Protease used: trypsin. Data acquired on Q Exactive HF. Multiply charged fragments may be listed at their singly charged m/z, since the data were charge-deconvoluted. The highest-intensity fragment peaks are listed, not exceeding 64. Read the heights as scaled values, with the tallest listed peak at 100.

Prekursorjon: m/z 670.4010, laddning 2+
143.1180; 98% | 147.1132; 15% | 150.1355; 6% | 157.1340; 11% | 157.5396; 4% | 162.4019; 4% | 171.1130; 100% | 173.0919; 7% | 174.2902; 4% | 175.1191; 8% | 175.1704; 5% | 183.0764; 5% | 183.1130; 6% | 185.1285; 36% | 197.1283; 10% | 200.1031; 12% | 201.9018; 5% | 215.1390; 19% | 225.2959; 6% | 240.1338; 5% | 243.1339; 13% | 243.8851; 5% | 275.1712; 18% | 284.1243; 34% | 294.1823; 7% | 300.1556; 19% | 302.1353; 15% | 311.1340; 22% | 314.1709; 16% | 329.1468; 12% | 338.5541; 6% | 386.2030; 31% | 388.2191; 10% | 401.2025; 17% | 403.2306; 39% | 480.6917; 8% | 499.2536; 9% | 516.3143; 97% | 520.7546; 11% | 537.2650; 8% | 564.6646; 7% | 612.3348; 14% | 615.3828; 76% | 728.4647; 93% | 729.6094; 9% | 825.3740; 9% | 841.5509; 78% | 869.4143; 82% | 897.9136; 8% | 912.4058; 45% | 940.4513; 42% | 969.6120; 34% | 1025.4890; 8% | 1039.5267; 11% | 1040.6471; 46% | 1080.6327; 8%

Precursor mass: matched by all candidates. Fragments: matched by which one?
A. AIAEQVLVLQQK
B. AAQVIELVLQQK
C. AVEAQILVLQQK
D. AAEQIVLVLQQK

C (AVEAQILVLQQK). The b and y ion matches total 8 for A, 7 for B, 13 for C and 7 for D.

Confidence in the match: almost certain
Ions assigned: a2 = 143.12 | y1 = 147.11 | b2 = 171.11 | AQ internal = 200.10 | y2 = 275.17 | b3 = 300.16 | EAQ-H2O internal = 311.13 | EAQ internal = 329.15 | y3-NH3 = 386.20 | y3 = 403.23 | b5 = 499.25 | y4 = 516.31 | b6 = 612.33 | y5 = 615.38 | y6 = 728.46 | y7 = 841.55 | y8 = 969.61 | y9 = 1040.65